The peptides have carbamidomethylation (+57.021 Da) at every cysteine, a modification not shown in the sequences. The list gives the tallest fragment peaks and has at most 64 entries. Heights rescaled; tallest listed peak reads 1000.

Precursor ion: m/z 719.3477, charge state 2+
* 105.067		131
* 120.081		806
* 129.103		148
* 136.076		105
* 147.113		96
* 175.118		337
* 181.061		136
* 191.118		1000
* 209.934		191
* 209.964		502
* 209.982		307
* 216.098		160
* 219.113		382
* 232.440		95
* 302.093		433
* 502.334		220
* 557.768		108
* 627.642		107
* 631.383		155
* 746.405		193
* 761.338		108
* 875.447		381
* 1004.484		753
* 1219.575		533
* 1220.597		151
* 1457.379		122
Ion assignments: 120.081 -> imm(F); 175.118 -> y1; 191.118 -> a2; 216.098 -> internal SQ; 219.113 -> b2; 502.334 -> y4; 557.768 -> y9-H2O 2+; 631.383 -> y5; 746.405 -> y6; 875.447 -> y7; 1004.484 -> y8; 1219.575 -> y10
Ranked matches:
#1 AFSQEEDETIIR: 99%
Modified residues: none; Formula: C61H96N16O24; Calculated mass: 1436.6783 Da; Matched intensity: 66%; Backbone bonds with an ion: 7 of 11; Observed mass: 1436.681 Da; Order not fixed by the main ion series: A1-F2, S3-Q4, T9-I11

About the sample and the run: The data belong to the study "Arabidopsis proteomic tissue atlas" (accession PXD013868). In terms of species, the sample is from Arabidopsis thaliana. Tissues homogenized, trypsin digested; full proteome fractionated by hydrophilic strong anion exchange (24 fractions), phosphopeptides IMAC-enriched and basic RP fractionated; native SEC (Superose 6, 80 fractions); DDA on Q Exactive HF. Protease for the digest: trypsin. For these measurements the instrument was Q Exactive HF and fragmentation was done by HCD.